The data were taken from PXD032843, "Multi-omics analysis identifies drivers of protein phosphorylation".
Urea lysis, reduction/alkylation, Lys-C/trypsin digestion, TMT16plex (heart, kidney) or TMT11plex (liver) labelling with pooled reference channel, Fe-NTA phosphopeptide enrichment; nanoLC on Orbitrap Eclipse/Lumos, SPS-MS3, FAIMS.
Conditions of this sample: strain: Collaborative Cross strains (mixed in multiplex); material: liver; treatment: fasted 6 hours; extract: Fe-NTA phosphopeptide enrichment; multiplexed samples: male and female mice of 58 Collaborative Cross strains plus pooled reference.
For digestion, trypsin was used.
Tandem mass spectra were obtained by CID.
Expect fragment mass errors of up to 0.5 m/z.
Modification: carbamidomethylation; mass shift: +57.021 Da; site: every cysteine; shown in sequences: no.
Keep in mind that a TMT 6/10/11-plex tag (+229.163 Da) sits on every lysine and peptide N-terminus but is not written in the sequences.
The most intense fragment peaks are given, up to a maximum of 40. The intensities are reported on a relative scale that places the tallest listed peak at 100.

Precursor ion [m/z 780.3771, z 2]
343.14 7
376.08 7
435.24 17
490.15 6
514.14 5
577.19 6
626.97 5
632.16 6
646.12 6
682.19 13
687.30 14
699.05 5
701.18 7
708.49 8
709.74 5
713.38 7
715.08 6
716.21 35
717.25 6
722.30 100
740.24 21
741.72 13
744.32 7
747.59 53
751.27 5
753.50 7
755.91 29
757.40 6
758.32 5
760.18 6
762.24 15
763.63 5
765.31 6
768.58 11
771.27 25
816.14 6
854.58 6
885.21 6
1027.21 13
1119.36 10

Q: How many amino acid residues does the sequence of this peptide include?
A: 10 residues long.

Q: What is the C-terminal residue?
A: R (arginine).

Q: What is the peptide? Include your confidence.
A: IFSS(+79.97)EHDIFR
ID confidence: 0.90
Competing matches: IFS(+79.97)SEHDIFR (prob. 0.05)
The fragments leave the site open.

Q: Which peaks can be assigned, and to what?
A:
343.14: b(1)
435.24: y(3)
490.15: b(2)
514.14: b(7)-H3PO4++
577.19: b(3)
687.30: y(5)
716.21: a(4)
744.32: b(4)
771.27: prec-H2O++
885.21: y(7)-H3PO4
1119.36: y(9)-H3PO4

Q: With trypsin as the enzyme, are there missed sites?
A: Missed cleavages: none.

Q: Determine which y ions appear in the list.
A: y3 and y5.

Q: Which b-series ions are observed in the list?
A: b1, b2, b3 and b4.

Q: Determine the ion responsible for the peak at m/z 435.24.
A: You are looking at y(3) at m/z 435.24, which corresponds to the last 3 residues (IFR), charge 1+.